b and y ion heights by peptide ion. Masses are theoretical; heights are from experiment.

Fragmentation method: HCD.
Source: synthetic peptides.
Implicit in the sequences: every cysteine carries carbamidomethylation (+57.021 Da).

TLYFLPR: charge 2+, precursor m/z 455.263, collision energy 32
175.1190 ... 2076 y1+ / 215.1390 ... 2700 b2+ / 272.1717 ... 1021 y2+ / 348.1974 ... 238 y5++ / 378.2024 ... 695 b3+ / 385.2558 ... 2157 y3+ / 525.2708 ... 41 b4+ / 532.3242 ... 4065 y4+ / 638.3548 ... 106 b5+ / 695.3875 ... 10000 y5+
808.4716 ... 278 y6+

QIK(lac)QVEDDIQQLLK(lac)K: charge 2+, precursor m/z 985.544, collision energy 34
147.1128 ... 2047 y1+ / 242.1499 ... 3853 b2+ / 347.2289 ... 10000 y2+ / 442.2660 ... 6348 b3+ / 460.3130 ... 5835 y3+ / 570.3246 ... 1682 b4+ / 573.3970 ... 4023 y4+ / 669.3930 ... 444 b5+ / 701.4556 ... 2333 y5+ / 798.4356 ... 620 b6+
913.4625 ... 489 b7+ / 942.5983 ... 3018 y7+ / 1028.4895 ... 647 b8+ / 1057.6252 ... 2421 y8+ / 1141.5735 ... 608 b9+ / 1172.6521 ... 3660 y9+ / 1269.6321 ... 989 b10+ / 1301.6947 ... 9663 y10+ / 1400.7632 ... 7905 y11+ / 1510.7748 ... 1125 b12+
1528.8217 ... 3403 y12+ / 1728.9379 ... 2499 y13+

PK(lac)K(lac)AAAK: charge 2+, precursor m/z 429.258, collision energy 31
147.1128 ... 10000 y1+ / 218.1499 ... 3088 y2+ / 285.1683 ... 1736 b4++ / 289.1870 ... 986 y3+ / 298.1761 ... 2795 b2+ / 320.6869 ... 986 b5++ / 360.2242 ... 1256 y4+ / 380.7318 ... 211 y6++ / 498.2922 ... 2219 b3+ / 560.3402 ... 2917 y5+
569.3293 ... 2402 b4+ / 640.3665 ... 2878 b5+ / 711.4036 ... 1387 b6+ / 760.4564 ... 4231 y6+

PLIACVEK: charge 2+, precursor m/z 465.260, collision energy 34
147.1128 ... 4307 y1+ / 211.1441 ... 7432 b2+ / 276.1554 ... 1586 y2+ / 324.2282 ... 964 b3+ / 375.2238 ... 2194 y3+ / 395.2653 ... 484 b4+ / 535.2545 ... 2708 y4+ / 555.2960 ... 520 b5+ / 606.2916 ... 6470 y5+ / 719.3756 ... 10000 y6+
832.4597 ... 6431 y7+

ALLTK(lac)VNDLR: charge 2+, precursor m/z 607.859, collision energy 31
175.1190 ... 2834 y1+ / 185.1284 ... 8687 b2+ / 288.2030 ... 8115 y2+ / 298.2125 ... 1263 b3+ / 300.1918 ... 204 b5++ / 399.2602 ... 649 b4+ / 403.2299 ... 500 y3+ / 408.7323 ... 1147 y6++ / 459.2562 ... 2600 y7++ / 515.7982 ... 1179 y8++
517.2729 ... 3125 y4+ / 572.3402 ... 156 y9++ / 616.3413 ... 6470 y5+ / 698.4447 ... 66 b6+ / 816.4574 ... 5161 y6+ / 917.5051 ... 10000 y7+ / 1030.5891 ... 5415 y8+ / 1040.5986 ... 58 b9+ / 1143.6732 ... 27 y9+

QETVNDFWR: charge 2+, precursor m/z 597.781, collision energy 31
175.1190 ... 10000 y1+ / 258.1085 ... 1672 b2+ / 359.1561 ... 472 b3+ / 361.1983 ... 1313 y2+ / 458.2245 ... 576 b4+ / 508.2667 ... 2749 y3+ / 623.2936 ... 2510 y4+ / 737.3365 ... 5005 y5+ / 834.3629 ... 414 b7+ / 836.4050 ... 2502 y6+
937.4526 ... 3311 y7+ / 1066.4952 ... 781 y8+

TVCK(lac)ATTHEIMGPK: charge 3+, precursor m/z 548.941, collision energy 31
147.1128 ... 8086 y1+ / 201.1234 ... 10000 b2+ / 244.1656 ... 2003 y2+ / 301.1870 ... 5068 y3+ / 316.6573 ... 168 b5++ / 406.2102 ... 1337 y7++ / 432.2275 ... 2313 y4+ / 456.7340 ... 1697 y8++ / 507.2579 ... 3276 y9++ / 542.7764 ... 4126 y10++
545.3116 ... 624 y5+ / 550.7557 ... 1819 b9++ / 642.8345 ... 5093 y11++ / 674.3542 ... 2781 y6+ / 722.8498 ... 337 y12++ / 733.3549 ... 1207 b6+ / 811.4131 ... 7495 y7+ / 912.4608 ... 8525 y8+ / 971.4615 ... 1721 b8+ / 1013.5084 ... 3699 y9+
1084.5455 ... 4500 y10+ / 1284.6616 ... 308 y11+

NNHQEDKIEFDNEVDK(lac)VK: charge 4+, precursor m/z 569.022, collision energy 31
147.1128 ... 1793 y1+ / 246.1812 ... 1626 y2+ / 281.1658 ... 70 y4++ / 330.7000 ... 371 y5++ / 366.1520 ... 392 b3+ / 433.6912 ... 181 b7++ / 446.2973 ... 1405 y3+ / 452.2427 ... 22 y7++ / 457.5372 ... 53 b11+++ / 490.2332 ... 639 b8++
494.2106 ... 429 b4+ / 495.5515 ... 145 b12+++ / 538.5657 ... 166 b13+++ / 554.7545 ... 903 b9++ / 561.3243 ... 10000 y4+ / 623.2532 ... 394 b5+ / 628.2888 ... 741 b10++ / 660.3926 ... 4050 y5+ / 682.3323 ... 22 y16+++ / 685.8022 ... 871 b11++
738.2802 ... 786 b6+ / 742.8237 ... 977 b12++ / 768.4012 ... 172 y12++ / 789.4352 ... 529 y6+ / 807.3450 ... 883 b13++ / 866.3751 ... 396 b7+ / 890.4360 ... 56 y14++ / 903.4782 ... 280 y7+ / 914.3926 ... 111 b15++ / 979.4592 ... 141 b8+
1108.5018 ... 283 b9+ / 1370.5972 ... 40 b11+